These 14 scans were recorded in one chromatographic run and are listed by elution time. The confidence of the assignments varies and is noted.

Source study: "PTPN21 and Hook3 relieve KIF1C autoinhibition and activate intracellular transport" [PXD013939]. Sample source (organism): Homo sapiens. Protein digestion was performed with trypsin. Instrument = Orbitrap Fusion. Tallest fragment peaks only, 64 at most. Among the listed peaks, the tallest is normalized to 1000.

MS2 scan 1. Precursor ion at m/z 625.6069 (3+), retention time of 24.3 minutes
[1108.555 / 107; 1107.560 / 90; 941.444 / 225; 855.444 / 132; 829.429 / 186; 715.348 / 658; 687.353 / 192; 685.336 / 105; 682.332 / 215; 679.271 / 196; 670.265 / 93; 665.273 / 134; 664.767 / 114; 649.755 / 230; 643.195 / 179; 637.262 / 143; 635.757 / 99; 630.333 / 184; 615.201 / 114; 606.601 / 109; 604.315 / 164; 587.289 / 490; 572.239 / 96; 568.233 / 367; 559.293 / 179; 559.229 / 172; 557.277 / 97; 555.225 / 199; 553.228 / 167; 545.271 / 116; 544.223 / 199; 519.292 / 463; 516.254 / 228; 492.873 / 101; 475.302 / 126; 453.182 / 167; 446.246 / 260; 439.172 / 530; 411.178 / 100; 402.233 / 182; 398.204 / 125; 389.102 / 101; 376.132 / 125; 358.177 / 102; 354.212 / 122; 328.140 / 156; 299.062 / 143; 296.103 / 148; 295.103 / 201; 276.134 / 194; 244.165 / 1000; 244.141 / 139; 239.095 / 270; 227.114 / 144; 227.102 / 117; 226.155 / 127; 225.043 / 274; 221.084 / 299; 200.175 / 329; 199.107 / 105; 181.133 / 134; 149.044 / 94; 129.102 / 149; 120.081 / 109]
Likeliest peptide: SRGAGSAQPEPQHFQPK with an iron(III) ion in place of three protons (+52.911 Da) (unlocalised), probability 0.40
Assignments:
ion	m/z
immonium F	120.08
y1-H2O	129.10
y2-H2O	226.16
b2-NH3	227.11
b2	244.14
y2	244.17
y3-H2O	354.21
b8++	358.18
b6	516.25
y4	519.29
a7	559.29
b7	587.29
y10-H2O++	635.76
a8	687.35
b8	715.35

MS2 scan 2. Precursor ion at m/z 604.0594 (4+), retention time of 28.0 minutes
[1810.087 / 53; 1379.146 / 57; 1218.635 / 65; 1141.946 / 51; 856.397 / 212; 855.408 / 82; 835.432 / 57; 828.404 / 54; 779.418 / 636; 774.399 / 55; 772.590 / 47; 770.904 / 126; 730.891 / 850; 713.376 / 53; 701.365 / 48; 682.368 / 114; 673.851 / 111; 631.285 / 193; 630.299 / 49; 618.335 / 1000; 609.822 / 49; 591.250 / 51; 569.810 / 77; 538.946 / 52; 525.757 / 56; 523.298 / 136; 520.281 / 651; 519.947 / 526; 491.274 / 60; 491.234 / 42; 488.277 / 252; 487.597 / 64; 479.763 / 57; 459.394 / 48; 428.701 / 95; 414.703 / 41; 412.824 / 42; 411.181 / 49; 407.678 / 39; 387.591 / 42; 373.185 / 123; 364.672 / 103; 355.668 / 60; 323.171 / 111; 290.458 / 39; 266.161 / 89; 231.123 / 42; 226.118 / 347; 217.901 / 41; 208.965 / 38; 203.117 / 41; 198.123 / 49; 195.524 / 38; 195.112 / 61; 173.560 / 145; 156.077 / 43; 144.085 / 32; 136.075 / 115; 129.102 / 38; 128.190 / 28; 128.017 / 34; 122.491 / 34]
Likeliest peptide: KHN(deam)SYPQPPQPYPAQRPPGPR, probability 0.90
Modifications: deamidation on N3; Error: -0.1 ppm; Protein's organism: Homo sapiens
Assignments:
ion	m/z
immonium Y	136.08
internal PP	195.11
internal PQ-CO	198.12
internal PQ	226.12
b2	266.16
internal PQP	323.17
b6-H2O++	355.67
b6++	364.67
b7++	428.70
y9-NH3++	479.76
y13+++	487.60
y9++	488.28
y14+++	519.95
y14+++ isotope	520.28
y5	523.30
b9++	525.76
y10++	569.81
y11-NH3++	609.82
y11++	618.34
b5	631.29
y12-NH3++	673.85
y12++	682.37
internal PYPAQR	713.38
y13++	730.89
y14-NH3++	770.90
y14++	779.42
a7	828.40
b7	856.40
y11-NH3	1218.64

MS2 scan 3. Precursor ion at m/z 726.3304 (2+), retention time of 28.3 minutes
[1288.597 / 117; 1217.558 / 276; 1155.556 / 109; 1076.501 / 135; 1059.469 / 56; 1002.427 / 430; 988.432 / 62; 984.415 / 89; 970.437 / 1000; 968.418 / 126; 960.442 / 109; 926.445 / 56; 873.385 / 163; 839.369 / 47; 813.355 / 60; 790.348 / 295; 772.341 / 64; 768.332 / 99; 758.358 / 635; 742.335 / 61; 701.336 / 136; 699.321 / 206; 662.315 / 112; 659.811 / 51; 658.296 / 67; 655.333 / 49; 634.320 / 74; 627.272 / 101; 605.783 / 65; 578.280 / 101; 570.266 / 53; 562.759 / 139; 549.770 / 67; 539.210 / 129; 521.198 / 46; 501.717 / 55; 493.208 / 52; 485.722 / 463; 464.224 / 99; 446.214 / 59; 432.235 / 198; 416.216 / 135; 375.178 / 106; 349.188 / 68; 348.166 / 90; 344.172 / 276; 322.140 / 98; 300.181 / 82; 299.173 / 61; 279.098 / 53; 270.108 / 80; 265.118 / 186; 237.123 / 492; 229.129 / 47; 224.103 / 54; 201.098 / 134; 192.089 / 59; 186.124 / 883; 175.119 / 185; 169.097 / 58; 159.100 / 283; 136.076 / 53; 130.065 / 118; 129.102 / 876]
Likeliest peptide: no peptide assigned

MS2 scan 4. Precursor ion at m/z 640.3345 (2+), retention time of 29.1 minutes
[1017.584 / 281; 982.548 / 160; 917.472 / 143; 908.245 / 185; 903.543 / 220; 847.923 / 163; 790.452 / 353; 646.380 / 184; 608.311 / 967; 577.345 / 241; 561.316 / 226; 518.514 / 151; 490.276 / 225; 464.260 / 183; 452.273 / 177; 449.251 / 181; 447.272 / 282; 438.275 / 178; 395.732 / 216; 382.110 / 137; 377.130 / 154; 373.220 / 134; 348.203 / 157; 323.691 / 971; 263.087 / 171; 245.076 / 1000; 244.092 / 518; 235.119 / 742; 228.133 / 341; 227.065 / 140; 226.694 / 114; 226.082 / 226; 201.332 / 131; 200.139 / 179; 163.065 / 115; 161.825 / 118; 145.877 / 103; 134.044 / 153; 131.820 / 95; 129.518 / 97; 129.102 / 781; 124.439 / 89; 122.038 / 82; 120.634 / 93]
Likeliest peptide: KTPHLVNLNED, probability 0.99
Modifications: none; Error: -1.8 ppm
Assignments:
ion	m/z
y1	134.04
y2-H2O	245.08
y2	263.09
internal PHL	348.20
y3	377.13
b7++	395.73
internal PHLV	447.27
internal TPHL	449.25
b8++	452.27
b4	464.26
internal PHLVN	561.32
b5	577.35
b7	790.45
b8	903.54
b9	1017.58

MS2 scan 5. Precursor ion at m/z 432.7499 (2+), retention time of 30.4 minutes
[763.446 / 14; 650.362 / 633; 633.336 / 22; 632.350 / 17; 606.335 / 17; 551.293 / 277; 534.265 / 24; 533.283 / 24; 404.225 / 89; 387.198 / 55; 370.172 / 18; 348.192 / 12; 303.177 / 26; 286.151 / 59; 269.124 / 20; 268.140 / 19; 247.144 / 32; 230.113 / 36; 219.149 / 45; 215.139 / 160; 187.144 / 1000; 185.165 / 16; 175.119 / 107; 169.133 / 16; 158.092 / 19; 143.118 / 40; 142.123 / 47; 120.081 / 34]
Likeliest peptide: TIVFTQR, probability 0.99
Modifications: none; Error: -1.4 ppm; Protein's organism: Homo sapiens
Assignments:
ion	m/z
immonium F	120.08
y1-NH3	158.09
y1	175.12
a2	187.14
b2	215.14
internal VF-CO	219.15
internal TQ	230.11
internal VF	247.14
y2-NH3	286.15
y2	303.18
internal VFT	348.19
y3-NH3	387.20
y3	404.23
y4-H2O	533.28
y4-NH3	534.27
y4	551.29
y5-H2O	632.35
y5-NH3	633.34
y5	650.36
y6	763.45

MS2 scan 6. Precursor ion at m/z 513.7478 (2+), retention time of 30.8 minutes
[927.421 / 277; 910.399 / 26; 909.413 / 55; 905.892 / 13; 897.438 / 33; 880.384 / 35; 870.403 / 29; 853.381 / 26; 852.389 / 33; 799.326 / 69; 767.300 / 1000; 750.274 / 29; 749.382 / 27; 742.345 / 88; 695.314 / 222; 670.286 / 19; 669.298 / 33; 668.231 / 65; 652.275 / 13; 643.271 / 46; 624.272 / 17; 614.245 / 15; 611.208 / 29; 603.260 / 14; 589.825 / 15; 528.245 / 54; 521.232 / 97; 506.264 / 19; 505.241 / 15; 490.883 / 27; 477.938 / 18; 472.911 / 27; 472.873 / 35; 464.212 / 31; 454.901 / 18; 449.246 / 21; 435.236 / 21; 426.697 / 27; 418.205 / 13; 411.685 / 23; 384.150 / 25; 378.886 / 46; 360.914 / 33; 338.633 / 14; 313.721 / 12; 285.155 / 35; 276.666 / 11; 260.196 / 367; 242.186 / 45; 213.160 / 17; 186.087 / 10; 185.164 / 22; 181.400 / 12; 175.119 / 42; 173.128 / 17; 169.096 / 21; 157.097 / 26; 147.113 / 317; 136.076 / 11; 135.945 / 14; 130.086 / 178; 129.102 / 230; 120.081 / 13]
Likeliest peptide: VGQVDMDIK, carrying a sodium ion in place of a proton (+21.982 Da) at an undetermined site, probability 0.90
Protein's organism: Homo sapiens
Assignments:
ion	m/z
a2	129.10
y1-NH3	130.09
y1	147.11
b2	157.10
internal GQ	186.09
y2-H2O	242.19
y2	260.20
b3	285.16
y7-H2O++	426.70
y8++	464.21
y4	506.26
b5	521.23
y5	643.27
b6	652.28
y6	742.35
b7-NH3	750.27
b7	767.30
y7-H2O	852.39
y7	870.40
b8	880.38
y8-H2O	909.41
y8-NH3	910.40
y8	927.42

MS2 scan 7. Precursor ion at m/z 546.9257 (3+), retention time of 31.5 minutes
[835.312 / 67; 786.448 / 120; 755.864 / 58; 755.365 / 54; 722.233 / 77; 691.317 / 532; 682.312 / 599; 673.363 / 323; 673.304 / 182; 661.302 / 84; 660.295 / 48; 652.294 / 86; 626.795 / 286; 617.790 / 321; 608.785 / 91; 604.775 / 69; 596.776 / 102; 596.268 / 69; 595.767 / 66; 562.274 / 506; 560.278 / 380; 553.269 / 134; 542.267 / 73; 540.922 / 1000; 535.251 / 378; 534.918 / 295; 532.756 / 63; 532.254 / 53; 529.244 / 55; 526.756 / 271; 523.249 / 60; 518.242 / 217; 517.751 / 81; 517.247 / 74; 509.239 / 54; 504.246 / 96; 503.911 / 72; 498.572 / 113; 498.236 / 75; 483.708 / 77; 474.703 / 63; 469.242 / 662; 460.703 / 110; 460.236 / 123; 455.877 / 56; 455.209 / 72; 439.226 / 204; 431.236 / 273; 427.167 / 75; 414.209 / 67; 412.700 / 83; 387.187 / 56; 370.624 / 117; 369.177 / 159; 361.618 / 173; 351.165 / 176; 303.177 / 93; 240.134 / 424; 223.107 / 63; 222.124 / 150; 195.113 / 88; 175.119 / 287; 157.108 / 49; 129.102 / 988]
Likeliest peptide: EKEEADLLLEQQR with a calcium ion in place of two protons (+37.947 Da) (unlocalised), probability 0.90
Assignments:
ion	m/z
y1-H2O	157.11
y1	175.12
b2-H2O	240.13
y2	303.18
b6-H2O++	361.62
b3-H2O	369.18
b6++	370.62
b3	387.19
y3-NH3	414.21
b7++	427.17
y3	431.24
b8-H2O++	474.70
b8++	483.71
y12+++	503.91
y12+++ isotope	504.25
y8-H2O++	517.75
y8-NH3++	518.24
y8++	526.76
prec-H2O+++	540.92
y4-H2O	542.27
y9-H2O++	553.27
y4	560.28
y9++	562.27
b10-H2O++	595.77
b10-H2O++ isotope	596.27
b10++	604.78
y10-H2O++	617.79
y10++	626.80
y5	673.36
y11-H2O++	682.31
y11++	691.32
b6-H2O	722.23
y12++	755.37
y12++ isotope	755.86
y6	786.45
b7-H2O	835.31

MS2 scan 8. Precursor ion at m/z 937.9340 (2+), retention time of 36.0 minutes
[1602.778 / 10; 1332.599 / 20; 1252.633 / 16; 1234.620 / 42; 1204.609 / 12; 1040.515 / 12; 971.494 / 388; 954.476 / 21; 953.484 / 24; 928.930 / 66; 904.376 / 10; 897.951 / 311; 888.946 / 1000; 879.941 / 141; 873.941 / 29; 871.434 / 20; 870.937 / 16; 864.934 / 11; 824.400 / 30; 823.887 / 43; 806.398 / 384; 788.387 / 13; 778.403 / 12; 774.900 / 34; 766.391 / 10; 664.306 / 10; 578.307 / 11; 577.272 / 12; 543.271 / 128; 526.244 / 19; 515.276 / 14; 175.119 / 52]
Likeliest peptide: MPSARPPS(ph)PPLSSWER, probability 0.90
Modifications: phosphorylation on S8; Error: -0.6 ppm; Protein's organism: Homo sapiens
Assignments:
ion	m/z
y1	175.12
a5	515.28
b5-NH3	526.24
b5	543.27
y4	577.27
y5	664.31
y14-H3PO4++	774.90
b8-H3PO4	806.40
y14++	823.89
prec-H3PO4++	888.95
b8	904.38
prec-H2O++	928.93
y8-H2O	953.48
y8-NH3	954.48
y8	971.49
y9-H3PO4	1040.52
y11-H3PO4	1234.62
y11	1332.60
b15-H3PO4	1602.78

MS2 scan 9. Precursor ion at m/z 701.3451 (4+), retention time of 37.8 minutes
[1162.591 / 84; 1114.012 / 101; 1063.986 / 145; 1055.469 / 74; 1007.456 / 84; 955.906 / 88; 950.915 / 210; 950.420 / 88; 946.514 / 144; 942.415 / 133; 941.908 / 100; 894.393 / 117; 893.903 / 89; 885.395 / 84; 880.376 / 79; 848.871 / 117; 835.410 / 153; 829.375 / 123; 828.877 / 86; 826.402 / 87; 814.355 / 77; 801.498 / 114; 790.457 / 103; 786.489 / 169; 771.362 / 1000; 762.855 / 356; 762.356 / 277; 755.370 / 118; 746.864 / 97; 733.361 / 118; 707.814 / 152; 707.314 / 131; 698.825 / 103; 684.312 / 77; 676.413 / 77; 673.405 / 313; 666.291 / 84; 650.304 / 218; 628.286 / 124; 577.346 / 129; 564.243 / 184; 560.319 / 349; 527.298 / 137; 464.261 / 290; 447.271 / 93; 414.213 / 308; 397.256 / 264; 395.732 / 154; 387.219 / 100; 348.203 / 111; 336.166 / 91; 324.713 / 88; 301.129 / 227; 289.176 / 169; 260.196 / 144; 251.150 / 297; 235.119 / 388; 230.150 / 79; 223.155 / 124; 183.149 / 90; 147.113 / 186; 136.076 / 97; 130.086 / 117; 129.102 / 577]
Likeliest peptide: KTPHLVNLNEDPLMSEC(cam)LLYHIK + a calcium ion in place of two protons (+37.947 Da) (site open), probability 0.90
Protein's organism: Homo sapiens
Assignments:
ion	m/z
y1-H2O	129.10
y1-NH3	130.09
immonium Y	136.08
y1	147.11
b2	230.15
y2	260.20
b5++	289.18
internal TPH	336.17
internal PHL	348.20
b7-NH3++	387.22
b7++	395.73
y3	397.26
internal LYH	414.21
internal PHLV	447.27
b4	464.26
internal LLYH	527.30
y4	560.32
b5	577.35
b11++	650.30
y5	673.41
b6	676.41
b12++	698.83
b13-NH3++	746.86
b13++	755.37
y6	786.49
b7	790.46
y13++	828.88
y13++ isotope	829.38
y15-NH3++	941.91
y15-NH3++ isotope	942.42
y7	946.51
y15++	950.42
y17-NH3++	1055.47
y17++	1063.99
y9	1162.59

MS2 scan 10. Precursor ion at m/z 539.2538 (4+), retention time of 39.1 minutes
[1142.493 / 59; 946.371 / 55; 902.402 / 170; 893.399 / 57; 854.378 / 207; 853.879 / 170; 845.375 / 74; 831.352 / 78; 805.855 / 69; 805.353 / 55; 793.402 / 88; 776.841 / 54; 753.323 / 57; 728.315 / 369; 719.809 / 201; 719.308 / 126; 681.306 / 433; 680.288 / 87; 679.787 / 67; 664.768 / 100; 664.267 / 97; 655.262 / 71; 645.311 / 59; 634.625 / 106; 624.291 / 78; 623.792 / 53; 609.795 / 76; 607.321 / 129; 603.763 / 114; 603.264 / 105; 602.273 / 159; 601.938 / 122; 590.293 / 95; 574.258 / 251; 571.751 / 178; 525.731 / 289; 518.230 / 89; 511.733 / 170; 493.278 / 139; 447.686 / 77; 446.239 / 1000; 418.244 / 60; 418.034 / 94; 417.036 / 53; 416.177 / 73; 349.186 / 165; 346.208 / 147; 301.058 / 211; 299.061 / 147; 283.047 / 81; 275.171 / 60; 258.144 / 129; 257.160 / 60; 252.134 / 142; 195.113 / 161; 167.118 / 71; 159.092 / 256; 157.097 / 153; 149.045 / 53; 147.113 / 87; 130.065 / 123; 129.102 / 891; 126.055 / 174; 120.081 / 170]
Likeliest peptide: GVPPPPGPPSEPVDWNFAQK with a calcium ion in place of two protons (+37.947 Da) (unlocalised), probability 0.90
Protein's organism: Homo sapiens
Assignments:
ion	m/z
immonium F	120.08
a2	129.10
y1	147.11
b2	157.10
immonium W	159.09
internal PP-CO	167.12
internal PP	195.11
internal PPG	252.13
y2-H2O	257.16
y2-NH3	258.14
y2	275.17
y3	346.21
internal PPPG	349.19
internal PPPPG	446.24
y4	493.28
y9++	571.75
y5-NH3	590.29
y5	607.32
y11++	679.79
y11++ isotope	680.29
y12-H2O++	719.31
y12-H2O++ isotope	719.81
y12++	728.32
y13++	776.84
y6	793.40
y14++	805.35
y14++ isotope	805.86
y15++	853.88
y15++ isotope	854.38
y16-H2O++	893.40
y16++	902.40
y7	946.37
y9	1142.49

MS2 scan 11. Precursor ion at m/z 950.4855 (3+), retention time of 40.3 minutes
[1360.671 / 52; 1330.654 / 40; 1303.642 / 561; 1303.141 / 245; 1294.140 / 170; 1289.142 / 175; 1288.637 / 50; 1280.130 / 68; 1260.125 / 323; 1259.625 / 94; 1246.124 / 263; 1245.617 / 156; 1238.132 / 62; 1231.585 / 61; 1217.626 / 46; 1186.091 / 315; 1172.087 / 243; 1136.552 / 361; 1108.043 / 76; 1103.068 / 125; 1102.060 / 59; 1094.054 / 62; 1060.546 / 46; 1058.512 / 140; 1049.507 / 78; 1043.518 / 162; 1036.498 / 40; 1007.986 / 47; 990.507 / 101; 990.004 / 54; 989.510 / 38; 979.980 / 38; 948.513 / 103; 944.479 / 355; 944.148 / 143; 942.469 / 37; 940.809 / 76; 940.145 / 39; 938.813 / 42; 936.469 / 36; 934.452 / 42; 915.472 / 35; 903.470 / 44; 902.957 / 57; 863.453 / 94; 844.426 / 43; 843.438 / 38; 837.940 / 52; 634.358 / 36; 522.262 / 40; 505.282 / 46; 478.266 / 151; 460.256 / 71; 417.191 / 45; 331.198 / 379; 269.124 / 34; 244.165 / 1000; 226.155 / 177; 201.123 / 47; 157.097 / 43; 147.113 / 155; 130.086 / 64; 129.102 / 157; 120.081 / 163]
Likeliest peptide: MEREALLAEMGVAVREDGGTVGVFSPK at M+1, probability 0.99
Modifications: none; Protein's organism: Homo sapiens
Assignments:
ion	m/z
immonium F	120.08
y1-H2O	129.10
y1-NH3	130.09
y1	147.11
y3-H2O++	157.10
internal TV	201.12
y2-H2O	226.16
y2	244.17
y3	331.20
b3	417.19
y4-H2O	460.26
y4	478.27
b9++	522.26
y6	634.36
y17++	837.94
b7	843.44
y25+++	863.45
y18++	903.47
prec-H2O+++	944.15
prec-NH3+++	944.48
y10	948.51
b19++	1007.99
b9	1043.52
b20-H2O++	1049.51
b20++	1058.51
b21++	1108.04
b22++	1136.55
b23++	1186.09
b11	1231.59
b24++	1259.63
b24++ isotope	1260.13
b25-H2O++	1294.14
b25++	1303.14
b25++ isotope	1303.64
b12	1330.65

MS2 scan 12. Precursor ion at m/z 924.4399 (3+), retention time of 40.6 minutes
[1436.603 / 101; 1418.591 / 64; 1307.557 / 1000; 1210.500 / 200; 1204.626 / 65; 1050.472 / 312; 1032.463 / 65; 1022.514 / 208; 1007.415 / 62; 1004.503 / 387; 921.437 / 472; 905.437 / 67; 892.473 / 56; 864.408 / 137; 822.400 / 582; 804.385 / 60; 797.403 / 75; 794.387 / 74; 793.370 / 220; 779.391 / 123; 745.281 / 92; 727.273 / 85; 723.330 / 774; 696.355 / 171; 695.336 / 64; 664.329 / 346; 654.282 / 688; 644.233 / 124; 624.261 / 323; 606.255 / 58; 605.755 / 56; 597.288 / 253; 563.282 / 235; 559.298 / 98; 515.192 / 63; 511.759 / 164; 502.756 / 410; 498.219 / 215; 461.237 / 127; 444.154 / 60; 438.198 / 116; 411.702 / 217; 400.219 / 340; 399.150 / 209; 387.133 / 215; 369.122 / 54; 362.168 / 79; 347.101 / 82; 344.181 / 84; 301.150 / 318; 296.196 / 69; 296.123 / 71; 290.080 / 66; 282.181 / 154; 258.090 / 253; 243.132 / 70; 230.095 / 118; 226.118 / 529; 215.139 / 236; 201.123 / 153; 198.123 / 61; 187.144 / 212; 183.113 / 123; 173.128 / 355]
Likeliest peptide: SIPQPDGEVVVTLEPC(cam)EGAETYVN(-nh3)GK, probability 0.75
Assignments:
ion	m/z
a2	173.13
b2-H2O	183.11
internal TL-CO	187.14
internal PQ-CO	198.12
b2	201.12
internal TL	215.14
internal PQ	226.12
internal PC(cam)-CO	230.10
internal LE	243.13
internal PC(cam)	258.09
internal C(cam)E	290.08
y3	301.15
internal TLE	344.18
internal C(cam)EG	347.10
internal EPC(cam)-H2O	369.12
internal EPC(cam)	387.13
internal PDGE	399.15
y4	400.22
internal PQPD	438.20
internal PC(cam)EG	444.15
internal PDGEV	498.22
internal PC(cam)EGA	515.19
y5	563.28
internal PDGEVV	597.29
y11++	605.76
y11++ isotope	606.26
internal PQPDGE	624.26
internal PC(cam)EGAE	644.23
y12++	654.28
y6	664.33
b7	695.34
y7	793.37
y8	864.41
b9-H2O	905.44
y9	921.44
b10-H2O	1004.50
b10	1022.51
y10-H2O	1032.46
y10	1050.47
b12-H2O	1204.63
y11	1210.50
y12	1307.56
y13-H2O	1418.59
y13	1436.60

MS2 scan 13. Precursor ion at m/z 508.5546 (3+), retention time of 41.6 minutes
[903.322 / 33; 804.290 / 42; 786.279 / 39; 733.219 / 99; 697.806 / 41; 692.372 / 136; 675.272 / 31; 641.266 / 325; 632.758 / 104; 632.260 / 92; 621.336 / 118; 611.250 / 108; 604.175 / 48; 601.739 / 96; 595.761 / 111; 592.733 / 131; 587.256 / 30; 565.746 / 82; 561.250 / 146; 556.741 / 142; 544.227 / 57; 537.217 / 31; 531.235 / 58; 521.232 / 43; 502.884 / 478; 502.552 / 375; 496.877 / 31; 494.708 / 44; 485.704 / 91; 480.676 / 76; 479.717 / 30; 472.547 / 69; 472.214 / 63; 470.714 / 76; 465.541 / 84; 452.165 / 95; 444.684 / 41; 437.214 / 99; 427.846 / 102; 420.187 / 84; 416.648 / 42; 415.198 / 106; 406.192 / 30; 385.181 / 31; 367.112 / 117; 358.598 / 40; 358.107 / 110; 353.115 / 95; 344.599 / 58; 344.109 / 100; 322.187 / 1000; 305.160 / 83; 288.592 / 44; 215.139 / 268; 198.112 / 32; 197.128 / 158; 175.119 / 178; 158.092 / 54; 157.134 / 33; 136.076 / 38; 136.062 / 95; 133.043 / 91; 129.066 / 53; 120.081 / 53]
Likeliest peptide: EIC(cam)YEVALADFR with a calcium ion in place of two protons (+37.947 Da); the site is not settled, probability 0.90
Protein's organism: Homo sapiens
Assignments:
ion	m/z
immonium F	120.08
immonium C(cam)	133.04
immonium Y	136.08
y1-NH3	158.09
y1	175.12
a2	215.14
y2-NH3	305.16
y2	322.19
y3-NH3	420.19
y10+++	427.85
y3	437.21
y11+++	465.54
y8-H2O++	470.71
y8++	479.72
prec-H2O+++	502.55
prec-NH3+++	502.88
y9++	561.25
internal IC(cam)YE(ca)	604.18
y5	621.34
y10-H2O++	632.26
y10-NH3++	632.76
y10++	641.27
y6	692.37
y11++	697.81
b5	733.22
b7	903.32

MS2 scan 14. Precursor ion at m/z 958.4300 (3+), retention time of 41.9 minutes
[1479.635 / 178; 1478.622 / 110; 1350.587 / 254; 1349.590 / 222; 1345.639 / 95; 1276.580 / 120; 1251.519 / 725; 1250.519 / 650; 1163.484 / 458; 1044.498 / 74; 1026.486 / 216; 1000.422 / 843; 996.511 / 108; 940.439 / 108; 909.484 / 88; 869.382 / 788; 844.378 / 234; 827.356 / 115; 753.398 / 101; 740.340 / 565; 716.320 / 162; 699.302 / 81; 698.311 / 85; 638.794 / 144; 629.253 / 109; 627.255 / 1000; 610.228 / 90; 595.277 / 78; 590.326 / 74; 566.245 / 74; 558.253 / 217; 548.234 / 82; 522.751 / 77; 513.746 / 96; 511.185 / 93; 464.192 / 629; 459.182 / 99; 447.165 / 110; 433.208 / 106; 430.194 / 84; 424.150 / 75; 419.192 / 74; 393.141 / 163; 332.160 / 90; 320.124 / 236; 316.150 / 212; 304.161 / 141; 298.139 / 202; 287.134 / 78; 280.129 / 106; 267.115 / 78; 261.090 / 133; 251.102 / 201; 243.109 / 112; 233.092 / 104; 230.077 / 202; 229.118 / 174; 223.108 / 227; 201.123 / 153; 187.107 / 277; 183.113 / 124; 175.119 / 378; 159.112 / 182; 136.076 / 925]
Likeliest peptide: VSENQSAQLSYSVEVSYMEIYC(cam)ER at M+2, probability 0.99
Modifications: carbamidomethylation on C22; Protein's organism: Homo sapiens
Assignments:
ion	m/z
immonium Y	136.08
a2	159.11
y1	175.12
internal LS-H2O	183.11
b2	187.11
internal LS	201.12
internal SY-CO	223.11
internal VE	229.12
internal SY-H2O	233.09
internal NQ	243.11
internal SY	251.10
internal ME	261.09
y2-NH3	287.13
b3-H2O	298.14
y2	304.16
b3	316.15
b4	430.19
y3-NH3	447.17
internal SENQ	459.18
y3	464.19
internal SYME	511.19
b5	558.25
y4-NH3	610.23
y4	627.26
b7-H2O	698.31
b7	716.32
y5	740.34
b8-NH3	827.36
b8	844.38
y6	869.38
b9-NH3	940.44
y7	1000.42
b10-H2O	1026.49
b10	1044.50
y8	1163.48
y9	1250.52
y9 isotope	1251.52
b12-H2O	1276.58
y10	1349.59
y10 isotope	1350.59
y11	1478.62
y11 isotope	1479.64